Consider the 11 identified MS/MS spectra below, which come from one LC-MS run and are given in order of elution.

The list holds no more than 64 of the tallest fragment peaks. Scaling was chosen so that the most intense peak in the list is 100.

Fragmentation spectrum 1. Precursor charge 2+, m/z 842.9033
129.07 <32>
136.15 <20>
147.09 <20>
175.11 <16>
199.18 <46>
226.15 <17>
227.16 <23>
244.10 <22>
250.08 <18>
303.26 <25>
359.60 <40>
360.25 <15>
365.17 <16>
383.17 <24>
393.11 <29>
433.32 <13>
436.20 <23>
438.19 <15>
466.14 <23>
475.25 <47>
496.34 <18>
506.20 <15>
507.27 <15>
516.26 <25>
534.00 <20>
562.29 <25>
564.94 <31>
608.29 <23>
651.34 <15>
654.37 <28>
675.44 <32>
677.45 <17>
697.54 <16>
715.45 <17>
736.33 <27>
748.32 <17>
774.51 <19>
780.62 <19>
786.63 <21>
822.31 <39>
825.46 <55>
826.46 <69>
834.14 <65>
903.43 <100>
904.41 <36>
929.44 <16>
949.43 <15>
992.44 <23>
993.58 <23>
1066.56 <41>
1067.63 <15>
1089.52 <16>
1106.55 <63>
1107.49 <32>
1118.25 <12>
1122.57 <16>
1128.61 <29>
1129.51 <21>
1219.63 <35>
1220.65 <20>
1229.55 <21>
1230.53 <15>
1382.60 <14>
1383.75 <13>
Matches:
#1 SSQYLNQQQTASVCK (confident, 99%)
Modifications: none
Theoretical neutral mass: 1683.7886 Da
Matched intensity: 34%
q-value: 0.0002
Neutral mass: 1683.792 Da
Assignments:
129.07,y1-H2O
136.15,Y immonium
147.09,y1 or a2
175.11,b2
250.08,y2
303.26,b3
436.20,y4
438.19,a4
466.14,b4
507.27,y5
562.29,b5-NH3
608.29,y6
736.33,y7
834.14,parent-H2O++
949.43,b8
992.44,y9
1089.52,y10-NH3
1106.55,y10
1107.49,y10 M+1
1219.63,y11
1220.65,y11 M+1
1382.60,y12
1383.75,y12 M+1

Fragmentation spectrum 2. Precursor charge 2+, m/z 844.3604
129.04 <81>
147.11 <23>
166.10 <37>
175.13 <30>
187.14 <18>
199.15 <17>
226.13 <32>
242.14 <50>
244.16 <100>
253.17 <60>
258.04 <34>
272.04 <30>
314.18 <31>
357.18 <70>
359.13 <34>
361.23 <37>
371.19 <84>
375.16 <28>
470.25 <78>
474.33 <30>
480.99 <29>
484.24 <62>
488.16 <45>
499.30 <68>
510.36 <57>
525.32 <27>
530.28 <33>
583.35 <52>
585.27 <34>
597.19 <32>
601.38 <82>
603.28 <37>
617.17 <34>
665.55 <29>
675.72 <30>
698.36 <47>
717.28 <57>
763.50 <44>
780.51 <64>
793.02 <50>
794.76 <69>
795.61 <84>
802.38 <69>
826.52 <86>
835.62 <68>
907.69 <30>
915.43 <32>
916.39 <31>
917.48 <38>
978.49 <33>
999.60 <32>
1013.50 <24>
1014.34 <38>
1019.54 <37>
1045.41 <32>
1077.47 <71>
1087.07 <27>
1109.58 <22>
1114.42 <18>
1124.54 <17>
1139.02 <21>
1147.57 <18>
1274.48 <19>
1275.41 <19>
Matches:
#1 SSTPKGDM[+15.9949]SAVNDESF (probable, 90%)
Modifications: oxidation on M8
Theoretical neutral mass: 1686.7043 Da
Matched intensity: 15%
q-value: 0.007
Neutral mass: 1686.706 Da
Assignments:
147.11,a2
166.10,y1
175.13,b2
253.17,y2
258.04,b3-H2O
484.24,b5-NH3
835.62,parent-H2O++
978.49,b10
1077.47,b11

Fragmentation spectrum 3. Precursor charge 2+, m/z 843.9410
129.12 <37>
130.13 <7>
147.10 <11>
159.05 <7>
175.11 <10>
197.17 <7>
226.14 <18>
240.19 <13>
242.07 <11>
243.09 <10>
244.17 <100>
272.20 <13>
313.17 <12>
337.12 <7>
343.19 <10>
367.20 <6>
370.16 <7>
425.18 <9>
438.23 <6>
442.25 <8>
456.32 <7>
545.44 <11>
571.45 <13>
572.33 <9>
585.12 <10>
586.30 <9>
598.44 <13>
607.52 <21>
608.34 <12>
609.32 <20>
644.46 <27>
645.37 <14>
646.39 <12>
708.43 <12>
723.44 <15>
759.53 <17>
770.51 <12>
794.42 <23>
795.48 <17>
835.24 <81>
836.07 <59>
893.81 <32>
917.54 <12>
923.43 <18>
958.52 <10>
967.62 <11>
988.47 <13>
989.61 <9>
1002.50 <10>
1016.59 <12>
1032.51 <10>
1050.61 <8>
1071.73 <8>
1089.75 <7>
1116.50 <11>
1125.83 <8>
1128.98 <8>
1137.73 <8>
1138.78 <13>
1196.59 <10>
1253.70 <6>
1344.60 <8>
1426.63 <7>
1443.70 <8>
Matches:
#1 QLAEEKAAVSDAMVPK (confident, 99%)
Modifications: none
Theoretical neutral mass: 1685.8658 Da
Matched intensity: 49%
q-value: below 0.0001
Neutral mass: 1685.867 Da
Assignments:
129.12,y1-H2O
147.10,y1
226.14,y2-H2O
242.07,b2
244.17,y2
313.17,b3
343.19,y3
425.18,b4-NH3
442.25,b4
456.32,y4-H2O
545.44,y5
571.45,b5
607.52,b12++
723.44,y14++
770.51,b7
835.24,parent-H2O++
917.54,y9
923.43,b9-NH3
988.47,y10
989.61,y10 M+1
1116.50,y11
1196.59,b12-NH3
1344.60,b13
1426.63,b14-NH3
1443.70,b14

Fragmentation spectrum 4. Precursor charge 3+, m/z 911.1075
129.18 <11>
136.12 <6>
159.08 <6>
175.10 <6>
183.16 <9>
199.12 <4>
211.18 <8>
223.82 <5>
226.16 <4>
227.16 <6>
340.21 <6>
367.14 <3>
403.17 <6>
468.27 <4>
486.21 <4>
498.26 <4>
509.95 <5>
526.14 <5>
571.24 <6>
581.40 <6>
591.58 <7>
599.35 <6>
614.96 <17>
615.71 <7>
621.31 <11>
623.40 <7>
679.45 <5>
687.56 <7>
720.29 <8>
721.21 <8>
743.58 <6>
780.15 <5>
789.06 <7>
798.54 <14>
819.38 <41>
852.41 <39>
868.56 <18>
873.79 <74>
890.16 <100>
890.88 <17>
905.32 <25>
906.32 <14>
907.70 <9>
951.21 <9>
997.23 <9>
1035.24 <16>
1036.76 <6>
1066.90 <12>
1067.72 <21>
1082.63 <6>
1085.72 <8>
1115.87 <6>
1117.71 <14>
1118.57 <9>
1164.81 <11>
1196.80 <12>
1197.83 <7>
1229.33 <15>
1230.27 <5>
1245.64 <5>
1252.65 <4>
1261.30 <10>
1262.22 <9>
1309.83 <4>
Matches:
#1 LPEGTTPEKYLGAEYM[+15.9949]QSVGNM[+15.9949]RK (confident, 99%)
Modifications: oxidation on M16 and oxidation on M22
Theoretical neutral mass: 2730.2993 Da
Matched intensity: 45%
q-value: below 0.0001
Neutral mass: 2730.301 Da
Assignments:
129.18,y1-H2O
136.12,Y immonium
183.16,a2
211.18,b2
340.21,b3
498.26,b5
581.40,b6-H2O
599.35,b6
621.31,y5
623.40,y10++
720.29,y6
873.79,y23+++
890.16,y15++
905.32,parent-H2O+++
1066.90,y18++
1082.63,y9
1117.71,y19++
1196.80,y21++
1245.64,y10
1261.30,y22++
1309.83,y23++

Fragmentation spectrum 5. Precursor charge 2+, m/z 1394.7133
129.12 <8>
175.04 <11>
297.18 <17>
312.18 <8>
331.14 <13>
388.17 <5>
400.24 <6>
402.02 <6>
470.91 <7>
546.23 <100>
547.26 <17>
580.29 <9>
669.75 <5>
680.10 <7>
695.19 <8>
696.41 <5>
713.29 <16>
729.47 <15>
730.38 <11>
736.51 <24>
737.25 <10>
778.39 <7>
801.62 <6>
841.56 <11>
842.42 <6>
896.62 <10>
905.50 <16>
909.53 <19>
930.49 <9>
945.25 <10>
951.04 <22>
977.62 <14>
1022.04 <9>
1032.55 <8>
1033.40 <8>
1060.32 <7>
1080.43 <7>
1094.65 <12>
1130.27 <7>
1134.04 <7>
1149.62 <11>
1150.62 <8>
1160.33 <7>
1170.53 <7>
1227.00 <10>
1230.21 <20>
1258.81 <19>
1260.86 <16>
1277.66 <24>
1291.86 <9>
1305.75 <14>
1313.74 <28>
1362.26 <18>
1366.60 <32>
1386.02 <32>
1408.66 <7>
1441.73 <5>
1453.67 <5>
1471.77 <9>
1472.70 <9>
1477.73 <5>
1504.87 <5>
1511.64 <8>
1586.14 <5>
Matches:
#1 ESIPAKSPVPGVDPVVSHSPFDPHHR (probable, 90%)
Modifications: none
Theoretical neutral mass: 2787.4093 Da
Matched intensity: 35%
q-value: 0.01
Neutral mass: 2787.412 Da
Assignments:
175.04,y1
312.18,y2
546.23,y4
547.26,y4 M+1
695.19,b7-H2O
713.29,b7
905.50,y7
909.53,b9
1170.53,b23++
1230.21,y23++ or b24-H2O++
1277.66,b13
1386.02,parent-H2O++
1511.64,y13

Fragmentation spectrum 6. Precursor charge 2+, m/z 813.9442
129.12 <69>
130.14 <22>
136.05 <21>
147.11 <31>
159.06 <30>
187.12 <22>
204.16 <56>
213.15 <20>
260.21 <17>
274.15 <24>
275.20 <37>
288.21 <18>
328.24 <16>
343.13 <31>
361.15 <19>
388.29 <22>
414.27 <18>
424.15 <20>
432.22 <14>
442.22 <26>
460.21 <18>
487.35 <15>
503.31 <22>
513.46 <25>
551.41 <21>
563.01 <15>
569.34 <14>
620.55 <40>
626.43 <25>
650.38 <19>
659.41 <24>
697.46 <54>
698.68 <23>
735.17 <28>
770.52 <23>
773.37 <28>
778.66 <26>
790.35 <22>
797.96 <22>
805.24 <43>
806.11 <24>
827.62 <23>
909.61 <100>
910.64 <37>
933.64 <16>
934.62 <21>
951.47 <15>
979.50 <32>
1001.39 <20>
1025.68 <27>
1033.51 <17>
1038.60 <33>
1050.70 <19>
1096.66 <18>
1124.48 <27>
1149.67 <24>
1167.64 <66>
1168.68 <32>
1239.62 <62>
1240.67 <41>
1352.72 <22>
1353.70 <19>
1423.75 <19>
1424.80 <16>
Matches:
#1 AGDRLIEVNGVDLAGK (confident, 99%)
Modifications: none
Theoretical neutral mass: 1625.8737 Da
Matched intensity: 42%
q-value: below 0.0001
Neutral mass: 1625.874 Da
Assignments:
129.12,b2
147.11,y1
187.12,y2-NH3
204.16,y2
275.20,y3
388.29,y4
503.31,y5
513.46,b10++ or b5
563.01,b11++
620.55,b12++
626.43,b6
659.41,y7
773.37,y8
778.66,y15++
805.24,parent-H2O++
951.47,b9-NH3
1025.68,b10
1096.66,y11-H2O or a11
1124.48,b11
1239.62,b12
1240.67,b12 M+1
1352.72,b13
1353.70,b13 M+1
1423.75,b14
1424.80,b14 M+1

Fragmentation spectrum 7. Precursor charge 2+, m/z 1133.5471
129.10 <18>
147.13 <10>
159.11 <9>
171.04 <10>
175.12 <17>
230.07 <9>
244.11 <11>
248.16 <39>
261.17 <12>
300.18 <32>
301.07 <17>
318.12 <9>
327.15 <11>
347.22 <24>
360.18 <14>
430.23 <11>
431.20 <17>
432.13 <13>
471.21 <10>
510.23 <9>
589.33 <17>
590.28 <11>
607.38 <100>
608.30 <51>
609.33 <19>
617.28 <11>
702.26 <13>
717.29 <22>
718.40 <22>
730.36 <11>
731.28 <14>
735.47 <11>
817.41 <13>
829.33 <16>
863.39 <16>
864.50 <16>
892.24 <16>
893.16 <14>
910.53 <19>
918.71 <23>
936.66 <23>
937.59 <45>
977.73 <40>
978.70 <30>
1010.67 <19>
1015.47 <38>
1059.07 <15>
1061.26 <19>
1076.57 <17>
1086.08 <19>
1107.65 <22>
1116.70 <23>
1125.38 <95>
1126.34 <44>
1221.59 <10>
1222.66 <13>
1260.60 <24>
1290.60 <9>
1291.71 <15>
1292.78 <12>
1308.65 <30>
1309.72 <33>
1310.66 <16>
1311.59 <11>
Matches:
#1 LGEMWNNLSDNEKQPYVTK (confident, 99%)
Modifications: none
Theoretical neutral mass: 2265.0736 Da
Matched intensity: 43%
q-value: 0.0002
Neutral mass: 2265.080 Da
Assignments:
129.10,y1-H2O
147.13,y1
159.11,W immonium
171.04,b2
248.16,y2
300.18,b3
347.22,y3
431.20,b4
510.23,y4
589.33,a5 or y5-H2O
607.38,y5
608.30,y5 M+1
617.28,b5
718.40,y6-NH3
731.28,b6
735.47,y6
817.41,a7
863.39,y7
918.71,y15++
1125.38,parent-NH3++
1221.59,y10
1290.60,y11-H2O
1308.65,y11

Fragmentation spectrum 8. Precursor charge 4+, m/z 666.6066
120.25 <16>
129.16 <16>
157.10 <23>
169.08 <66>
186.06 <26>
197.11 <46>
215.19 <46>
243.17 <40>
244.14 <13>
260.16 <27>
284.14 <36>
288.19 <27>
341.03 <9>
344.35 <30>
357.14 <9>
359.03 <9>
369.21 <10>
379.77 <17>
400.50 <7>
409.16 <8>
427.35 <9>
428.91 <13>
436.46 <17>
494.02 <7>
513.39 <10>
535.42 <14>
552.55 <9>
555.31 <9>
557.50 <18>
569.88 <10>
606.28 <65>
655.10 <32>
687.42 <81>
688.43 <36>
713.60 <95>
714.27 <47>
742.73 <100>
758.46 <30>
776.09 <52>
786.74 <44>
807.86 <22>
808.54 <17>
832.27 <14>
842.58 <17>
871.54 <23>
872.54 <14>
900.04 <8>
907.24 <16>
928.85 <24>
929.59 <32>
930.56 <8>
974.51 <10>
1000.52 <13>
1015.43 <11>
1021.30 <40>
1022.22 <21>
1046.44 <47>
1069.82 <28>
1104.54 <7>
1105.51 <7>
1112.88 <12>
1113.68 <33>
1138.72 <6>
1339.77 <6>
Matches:
#1 LEPVSPPSPPHADPELELAPSRLSK (confident, 99%)
Modifications: none
Theoretical neutral mass: 2662.3966 Da
Matched intensity: 51%
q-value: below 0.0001
Neutral mass: 2662.397 Da
Assignments:
129.16,y1-H2O
215.19,a2
243.17,b2
344.35,y6++
379.77,y7++
436.46,y8++
555.31,y15+++
557.50,y10++
569.88,b11++
687.42,y6
688.43,y6 M+1
713.60,y20+++
742.73,y21+++
758.46,y7
776.09,b15++
807.86,y23+++
832.27,y15++ or b16++
871.54,y8
872.54,y8 M+1
928.85,y17++
1000.52,y9
1021.30,y19++
1069.82,y20++
1113.68,y10
1138.72,b11
1339.77,y12

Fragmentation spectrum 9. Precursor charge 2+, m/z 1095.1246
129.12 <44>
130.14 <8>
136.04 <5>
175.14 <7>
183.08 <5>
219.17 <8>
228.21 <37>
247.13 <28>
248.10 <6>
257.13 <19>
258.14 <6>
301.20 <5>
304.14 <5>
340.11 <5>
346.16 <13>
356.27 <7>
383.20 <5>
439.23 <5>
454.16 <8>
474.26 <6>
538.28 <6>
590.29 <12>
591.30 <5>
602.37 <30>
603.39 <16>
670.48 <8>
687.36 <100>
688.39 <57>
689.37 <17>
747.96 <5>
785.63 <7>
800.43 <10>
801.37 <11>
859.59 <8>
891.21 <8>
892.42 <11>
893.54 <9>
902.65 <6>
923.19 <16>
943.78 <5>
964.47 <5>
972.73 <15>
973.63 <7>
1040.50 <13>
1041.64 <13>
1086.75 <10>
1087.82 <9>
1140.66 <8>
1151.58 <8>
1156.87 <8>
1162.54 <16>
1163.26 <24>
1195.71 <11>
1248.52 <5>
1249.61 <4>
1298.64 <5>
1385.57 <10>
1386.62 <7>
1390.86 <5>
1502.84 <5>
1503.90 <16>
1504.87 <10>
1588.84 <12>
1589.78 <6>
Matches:
#1 FVVKKPELVVSYLPPGMASK (probable, 90%)
Modifications: none
Theoretical neutral mass: 2188.2330 Da
Matched intensity: 43%
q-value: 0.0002
Neutral mass: 2188.235 Da
Assignments:
129.12,y1-H2O
136.04,Y immonium
219.17,a2
247.13,b2
346.16,b3
474.26,b4
590.29,y6
591.30,y6 M+1
602.37,b5
687.36,y7
688.39,y7 M+1
800.43,y8
1040.50,b9
1248.52,y12
1249.61,y12 M+1
1502.84,b13

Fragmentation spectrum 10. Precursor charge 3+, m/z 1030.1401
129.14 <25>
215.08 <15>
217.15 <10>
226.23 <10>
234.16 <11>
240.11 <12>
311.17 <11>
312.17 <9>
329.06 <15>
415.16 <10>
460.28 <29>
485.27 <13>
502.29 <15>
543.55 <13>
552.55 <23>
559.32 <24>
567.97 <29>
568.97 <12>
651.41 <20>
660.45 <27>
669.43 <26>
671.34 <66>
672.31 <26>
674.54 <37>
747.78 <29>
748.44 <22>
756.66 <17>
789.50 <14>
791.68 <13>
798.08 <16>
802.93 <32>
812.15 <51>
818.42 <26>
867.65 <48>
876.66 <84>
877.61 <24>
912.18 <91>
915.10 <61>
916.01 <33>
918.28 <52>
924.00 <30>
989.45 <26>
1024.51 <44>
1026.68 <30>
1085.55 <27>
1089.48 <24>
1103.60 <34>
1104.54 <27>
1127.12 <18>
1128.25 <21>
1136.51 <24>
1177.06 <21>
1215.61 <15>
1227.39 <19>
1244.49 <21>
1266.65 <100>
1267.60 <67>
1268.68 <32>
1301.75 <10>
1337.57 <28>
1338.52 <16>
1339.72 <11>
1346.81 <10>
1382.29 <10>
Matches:
#1 ELGDVSHGGHNPFFQEAPSTYFPNPESK (probable, 90%)
Modifications: none
Theoretical neutral mass: 3087.3999 Da
Matched intensity: 61%
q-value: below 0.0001
Neutral mass: 3087.398 Da
Assignments:
129.14,y1-H2O
215.08,a2
217.15,y2-NH3
234.16,y2
415.16,b4
460.28,y4
552.55,b11++
669.43,y12++
671.34,y6
672.31,y6 M+1
674.54,b13++
747.78,b14++
798.08,y14++
802.93,b15-H2O++
812.15,b15++
818.42,y7
867.65,b16-H2O++
876.66,b16++
912.18,b17++
989.45,b10
1024.51,parent-H2O+++
1085.55,b11-H2O
1103.60,b11
1104.54,b11 M+1
1127.12,b21-H2O++
1136.51,b21++
1244.49,y22++
1266.65,y11
1267.60,y11 M+1
1337.57,y12 or y24++

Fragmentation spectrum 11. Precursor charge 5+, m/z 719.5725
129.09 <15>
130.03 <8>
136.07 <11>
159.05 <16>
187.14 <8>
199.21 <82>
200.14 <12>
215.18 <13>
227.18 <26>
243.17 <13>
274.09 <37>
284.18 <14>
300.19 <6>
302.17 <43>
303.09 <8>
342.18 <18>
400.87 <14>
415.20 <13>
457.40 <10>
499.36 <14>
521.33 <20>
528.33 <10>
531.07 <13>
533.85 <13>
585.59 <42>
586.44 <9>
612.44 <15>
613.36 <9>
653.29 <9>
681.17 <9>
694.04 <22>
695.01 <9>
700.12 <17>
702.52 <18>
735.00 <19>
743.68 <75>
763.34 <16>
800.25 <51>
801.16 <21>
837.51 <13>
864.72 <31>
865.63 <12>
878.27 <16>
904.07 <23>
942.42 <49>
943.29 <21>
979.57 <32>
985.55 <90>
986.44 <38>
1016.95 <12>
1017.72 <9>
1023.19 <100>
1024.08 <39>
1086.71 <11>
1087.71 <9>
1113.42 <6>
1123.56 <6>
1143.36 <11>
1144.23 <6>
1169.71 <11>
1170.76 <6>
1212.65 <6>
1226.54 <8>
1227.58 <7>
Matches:
#1 LIDWLEDAESHLDSELEISNDPDKIKLQLSK (confident, 99%)
Modifications: none
Theoretical neutral mass: 3592.8148 Da
Matched intensity: 51%
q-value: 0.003
Neutral mass: 3592.826 Da
Assignments:
129.09,y1-H2O
159.05,W immonium
199.21,a2
227.18,b2
342.18,b3
528.33,b4
585.59,y10++
700.12,y12++
743.68,y13++
800.25,y14++
864.72,y15++
904.07,y24+++
942.42,y25+++
985.55,y17++
1023.19,y27+++
1086.71,y19++
1123.56,y29+++
1143.36,y20++
1169.71,y10
1170.76,y10 M+1

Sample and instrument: The specimen is from Mus musculus. Sample details: strain: TX1072 female embryonic stem cell line or derived clone; material: embryonic stem cell nuclear extract; extract: anti-FLAG immunoprecipitation, on-bead digest. Peptides were generated by digestion with trypsin. Instrument and fragmentation method: Orbitrap Fusion, HCD. Fragments were measured at unit resolution, so match them within 0.5 m/z.